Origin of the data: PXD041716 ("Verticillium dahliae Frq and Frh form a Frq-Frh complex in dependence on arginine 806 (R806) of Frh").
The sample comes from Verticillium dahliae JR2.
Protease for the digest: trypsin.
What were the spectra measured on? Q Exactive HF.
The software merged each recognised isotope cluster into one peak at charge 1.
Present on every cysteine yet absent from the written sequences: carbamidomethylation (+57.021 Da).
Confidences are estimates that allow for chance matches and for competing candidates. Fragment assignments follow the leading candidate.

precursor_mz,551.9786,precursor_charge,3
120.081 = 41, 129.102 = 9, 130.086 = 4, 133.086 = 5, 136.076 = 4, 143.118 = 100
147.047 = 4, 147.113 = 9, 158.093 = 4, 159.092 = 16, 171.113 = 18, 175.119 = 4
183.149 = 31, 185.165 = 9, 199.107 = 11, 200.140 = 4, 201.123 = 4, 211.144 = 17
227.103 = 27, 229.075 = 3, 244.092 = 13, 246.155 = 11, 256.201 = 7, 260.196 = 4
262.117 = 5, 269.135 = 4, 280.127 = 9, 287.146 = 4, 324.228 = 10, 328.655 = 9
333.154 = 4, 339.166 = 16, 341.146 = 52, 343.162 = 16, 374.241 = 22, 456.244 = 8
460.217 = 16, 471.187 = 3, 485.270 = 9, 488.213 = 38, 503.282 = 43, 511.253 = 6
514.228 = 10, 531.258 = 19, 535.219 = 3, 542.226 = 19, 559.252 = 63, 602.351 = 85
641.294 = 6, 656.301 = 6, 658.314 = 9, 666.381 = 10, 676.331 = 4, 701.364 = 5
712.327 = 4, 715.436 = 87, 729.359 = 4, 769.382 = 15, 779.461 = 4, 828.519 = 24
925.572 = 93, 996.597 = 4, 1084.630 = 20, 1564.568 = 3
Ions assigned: immonium F at 120.081 | y1-H2O+ at 129.102 | y1-NH3+ at 130.086 | a2+ at 143.118 | y1+ at 147.113 | b2+ at 171.113 | int. LP-CO at 183.149 | int. PE-CO at 199.107 | int. LP at 211.144 | int. PE at 227.103 | int. EN at 244.092 | y2+ at 260.196 | int. NF at 262.117 | int. PLL at 324.228 | int. NFA at 333.154 | int. PEN at 341.146 | int. VEN at 343.162 | y3+ at 374.241 | int. LVEN at 456.244 | y4-H2O+ at 485.270 | int. PENF at 488.213 | y4+ at 503.282 | b5+ at 511.253 | int. PENFA at 559.252 | y5+ at 602.351 | b6-NH3+ at 641.294 | int. PENFAP at 656.301 | b6+ at 658.314 | int. PLLVEN at 666.381 | a7+ at 701.364 | b7-NH3+ at 712.327 | y6+ at 715.436 | b7+ at 729.359 | y7+ at 828.519 | y8+ at 925.572 | y9+ at 996.597
Ranking:
- GLPENFAPLLVENIK 99%
Precursor mass error: +0.1 ppm | Explained intensity: 79% | Cleavages seen: 11 of 14 | Precursor neutral mass: 1652.914 Da